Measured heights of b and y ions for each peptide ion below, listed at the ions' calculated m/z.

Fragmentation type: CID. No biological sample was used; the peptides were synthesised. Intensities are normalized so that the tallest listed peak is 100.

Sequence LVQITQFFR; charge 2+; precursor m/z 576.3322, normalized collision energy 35
175.119 4 y1
213.160 13 b2
299.161 1 y4++
322.187 21 y2
341.218 38 b3
349.685 3 y5++
406.227 1 y6++
454.302 22 b4
469.256 25 y3
470.256 100 y7++
519.790 4 y8++
555.350 16 b5
597.314 26 y4
683.409 10 b6
698.362 55 y5
811.446 56 y6
830.477 15 b7
939.505 57 y7
977.545 12 b8
1038.573 1 y8

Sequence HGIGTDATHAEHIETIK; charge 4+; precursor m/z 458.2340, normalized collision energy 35
130.602 2 y2++
147.113 10 y1
154.589 1 b3++
181.126 1 y3++
183.100 3 b4++
195.088 14 b2
233.624 2 b5++
247.482 1 y6+++
260.197 3 y2
290.496 8 y7+++
291.138 3 b6++
297.475 1 b9+++
302.189 28 y5++
308.172 10 b3
314.175 1 y8+++
321.154 1 b10+++
326.656 5 b7++
359.861 45 y9+++
361.245 17 y3
364.169 1 b11+++
365.193 11 b4
370.719 13 y6++
377.180 9 b8++
393.544 29 y10+++
409.855 39 b12+++
435.240 6 y7++
445.709 6 b9++
447.550 19 b13+++
466.241 5 b5
470.759 27 y8++
481.228 7 b10++
489.248 4 y13+++
490.287 64 y4
490.564 64 b14+++
508.255 7 y14+++
539.288 100 y9++
545.749 25 b11++
545.949 25 y15+++
581.268 100 b6
589.812 54 y10++
603.371 29 y5
614.279 87 b12++
625.330 31 y11++
652.305 20 b7
670.821 5 b13++
682.844 29 y12++
733.368 6 y13++
735.342 14 b14++
740.430 4 y6
753.353 24 b8
761.878 46 y14++
785.866 12 b15++
818.420 3 y15++
842.408 1 b16++
869.473 4 y7
890.411 1 b9
940.510 6 y8
961.449 1 b10
1077.569 1 y9
1090.491 3 b11
1178.616 1 y10
1249.654 1 y11

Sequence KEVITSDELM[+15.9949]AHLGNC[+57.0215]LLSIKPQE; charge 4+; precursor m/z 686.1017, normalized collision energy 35
251.137 1 y4++
258.145 1 b2
276.119 2 y2
286.176 1 b5++
351.195 2 y6++
357.213 2 b3
373.172 10 y3
387.206 1 b7++
407.737 5 y7++
451.727 1 b8++
464.279 1 y8++
470.297 5 b4
495.254 2 b13+++
501.267 12 y4
503.601 3 y13+++
508.269 3 b9++
514.261 4 b14+++
527.280 5 y14+++
544.294 2 y9++
552.275 8 b15+++
571.345 88 b5
576.292 7 y15+++
581.787 3 b10++
601.316 5 y10++
605.619 47 b16+++
613.987 30 y16+++
614.351 30 y5
617.305 5 b11++
643.313 40 b17+++
658.377 13 b6
681.008 1 b18+++
685.835 1 b12++
695.343 3 y18+++
701.383 54 y6
710.019 17 b19+++
724.354 3 y19+++
742.377 9 b13++
747.713 9 b20+++
754.898 2 y13++
758.036 6 y20+++
770.887 6 b14++
773.404 5 b7
790.412 23 b21+++
790.417 23 y14++
814.467 40 y7
822.763 8 b22+++
827.909 16 b15++
828.754 8 y22+++
863.934 11 y15++
871.768 10 y23+++
902.447 3 b8
907.924 100 b16++
920.476 7 y16++
927.551 3 y8
964.466 76 b17++
1015.531 2 b9
1021.008 4 b18++
1042.511 1 y18++
1064.524 2 b19++
1087.582 1 y9
1121.066 6 b20++
1136.551 1 y20++
1162.566 1 b10
1201.625 1 y10
1233.603 1 b11
1233.640 1 b22++
1242.627 1 y22++
1258.646 1 y11
1297.669 1 b23++

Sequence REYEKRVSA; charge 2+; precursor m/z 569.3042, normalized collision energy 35
177.087 1 y2
286.151 5 b2
431.730 34 b6++
449.214 9 b3
481.264 8 b7++
560.352 100 y5
578.257 57 b4
689.394 3 y6
706.352 7 b5
852.457 12 y7
981.500 11 y8

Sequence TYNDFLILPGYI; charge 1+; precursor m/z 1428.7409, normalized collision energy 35
449.239 6 y4
494.188 1 b4
562.324 25 y5
641.257 1 b5
675.408 3 y6
754.341 5 b6
788.492 3 y7
867.425 17 b7
935.560 8 y8
980.509 60 b8
1050.587 2 y9
1077.562 3 b9
1134.583 5 b10
1164.630 1 y10
1297.646 100 b11
1327.693 1 y11

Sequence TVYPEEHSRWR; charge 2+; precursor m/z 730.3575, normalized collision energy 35
361.198 17 y2
364.187 6 b3
371.199 17 y5++
435.720 36 y6++
461.239 6 b4
472.211 1 b8++
500.241 8 y7++
517.299 4 y3
548.768 100 y8++
550.262 2 b9++
590.282 3 b5
604.331 9 y4
630.299 87 y9++
643.302 2 b10++
679.834 10 y10++
719.325 6 b6
741.390 42 y5
856.384 5 b7
870.433 14 y6
943.416 4 b8
999.476 3 y7
1096.528 21 y8
1099.517 19 b9
1259.592 6 y9
1285.596 18 b10

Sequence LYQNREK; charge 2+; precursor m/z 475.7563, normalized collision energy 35
147.113 11 y1
273.653 5 y4++
276.155 8 y2
277.155 20 b2
337.683 9 y5++
338.182 17 b5++
402.704 7 b6++
405.213 20 b3
419.214 74 y6++
432.257 27 y3
519.256 5 b4
546.299 32 y4
674.358 100 y5
675.357 48 b5
804.400 29 b6
837.421 6 y6